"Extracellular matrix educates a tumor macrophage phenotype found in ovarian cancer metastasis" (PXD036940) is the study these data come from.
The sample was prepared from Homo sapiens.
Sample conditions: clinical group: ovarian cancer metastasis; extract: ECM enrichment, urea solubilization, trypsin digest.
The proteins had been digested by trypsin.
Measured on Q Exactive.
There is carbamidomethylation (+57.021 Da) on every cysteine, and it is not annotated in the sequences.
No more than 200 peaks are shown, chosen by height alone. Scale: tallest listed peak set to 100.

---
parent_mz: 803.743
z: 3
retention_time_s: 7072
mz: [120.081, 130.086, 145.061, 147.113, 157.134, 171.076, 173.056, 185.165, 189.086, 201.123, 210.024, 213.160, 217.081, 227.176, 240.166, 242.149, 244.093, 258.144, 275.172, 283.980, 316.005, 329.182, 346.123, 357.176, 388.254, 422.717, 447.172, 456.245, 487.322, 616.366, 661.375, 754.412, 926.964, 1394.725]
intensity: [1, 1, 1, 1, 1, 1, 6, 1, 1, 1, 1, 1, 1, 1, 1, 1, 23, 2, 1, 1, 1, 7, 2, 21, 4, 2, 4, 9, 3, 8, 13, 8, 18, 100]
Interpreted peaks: 147.113 (y(1) +K) | 275.172 (y(2) +Q) | 388.254 (y(3) +L) | 487.322 (y(4) +V) | 616.366 (y(5) +E) | 1394.725 (y(12)) | 754.412 (y(13)²⁺ +L) | 926.964 (y(16)²⁺ +SEE) | 173.056 (b(1) +(carb)-E) | 244.093 (b(2) +A) | 357.176 (b(3) +I) | 456.245 (b(4) +V) | 130.086 (y(1)-NH3) | 258.144 (y(2)-NH3) | 145.061 (a(1)) | 329.182 (a(3)) | 171.076 (internal TS-H2O) | 185.165 (internal IV-CO) | 189.086 (internal TS) | 201.123 (internal VT) | 213.160 (internal IV) | 217.081 (internal SE) | 242.149 (internal LQ) | 346.123 (internal SEE) | 447.172 (internal TSEE)
Top candidate: (carb)-EAIVTSEELGQDLEHVEVLQK - 0.90
Chemical formula: C103H169N27O39
Cleavages seen: 12 of 20
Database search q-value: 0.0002
Protein match: Spectrin alpha chain, non-erythrocytic 1 (SPTAN1, Q13813)
Position in protein: 169-189
Residues whose order the peaks leave open: S6-E8, G10-V16